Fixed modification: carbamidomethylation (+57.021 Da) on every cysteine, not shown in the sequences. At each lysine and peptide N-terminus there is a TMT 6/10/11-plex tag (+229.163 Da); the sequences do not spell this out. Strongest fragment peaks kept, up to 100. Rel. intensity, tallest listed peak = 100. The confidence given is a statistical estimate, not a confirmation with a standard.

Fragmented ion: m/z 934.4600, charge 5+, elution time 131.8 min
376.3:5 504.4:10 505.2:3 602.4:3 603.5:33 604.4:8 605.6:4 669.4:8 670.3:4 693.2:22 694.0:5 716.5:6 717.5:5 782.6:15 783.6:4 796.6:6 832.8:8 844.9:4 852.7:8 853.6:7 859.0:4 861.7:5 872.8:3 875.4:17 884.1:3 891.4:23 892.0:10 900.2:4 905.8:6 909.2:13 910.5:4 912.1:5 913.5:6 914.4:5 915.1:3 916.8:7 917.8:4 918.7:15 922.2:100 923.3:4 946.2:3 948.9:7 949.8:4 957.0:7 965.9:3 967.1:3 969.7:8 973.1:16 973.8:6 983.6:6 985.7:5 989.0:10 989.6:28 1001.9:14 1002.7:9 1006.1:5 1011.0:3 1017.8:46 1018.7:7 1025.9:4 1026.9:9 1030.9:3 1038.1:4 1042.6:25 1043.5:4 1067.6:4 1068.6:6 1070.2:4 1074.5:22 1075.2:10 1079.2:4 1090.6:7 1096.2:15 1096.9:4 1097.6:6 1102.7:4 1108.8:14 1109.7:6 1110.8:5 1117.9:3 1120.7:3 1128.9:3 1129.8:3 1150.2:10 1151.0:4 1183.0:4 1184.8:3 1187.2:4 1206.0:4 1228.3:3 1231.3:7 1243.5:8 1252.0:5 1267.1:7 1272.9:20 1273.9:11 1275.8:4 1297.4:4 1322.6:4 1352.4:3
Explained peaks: 376.3 y1 | 504.4 y2 | 505.2 y2 isotope | 603.5 y3 | 604.4 y3 isotope | 669.4 b5 | 670.3 b5 isotope | 693.2 y10++ | 716.5 y4 | 782.6 b6 | 783.6 b6 isotope | 1108.8 b9 | 1109.7 b9 isotope | 1272.9 b31+++ | 1275.8 b11-H2O
Assignment: LGGIVLPNDGQCHLENNM[Oxidation]YTM[Oxidation]SHYYDYPSIAHLVQK
Match probability: 0.98
Other candidates: n/a
Mods: oxidation on M18 and oxidation on M21
Precursor mass error: -0.4 ppm
Share of listed intensity explained: 18%
Cleavages seen: 9 of 35
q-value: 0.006
From protein: Integrin beta-1 (ITGB1, P05556)
Protein positions: 290-325
Organism: Homo sapiens
Neutral mass: 4667.264 Da

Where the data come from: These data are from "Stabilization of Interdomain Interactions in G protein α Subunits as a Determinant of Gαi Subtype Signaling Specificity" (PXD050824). Source species: Homo sapiens. Proximity-labeling proteomics compared the interaction partners of the closely related G protein subunits Gαi1 and Gαi2 to explain why Gαi1 engages targets such as PDZ-RhoGEF more strongly. Labeled proteins were digested on bead, multiplexed with TMT 11-plex and fractionated, so each run mixes all conditions. Digestion: trypsin. The measurements used Orbitrap Fusion as the mass spectrometer and CID for fragmentation. Low-resolution MS/MS; allow 0.5 m/z on fragment masses.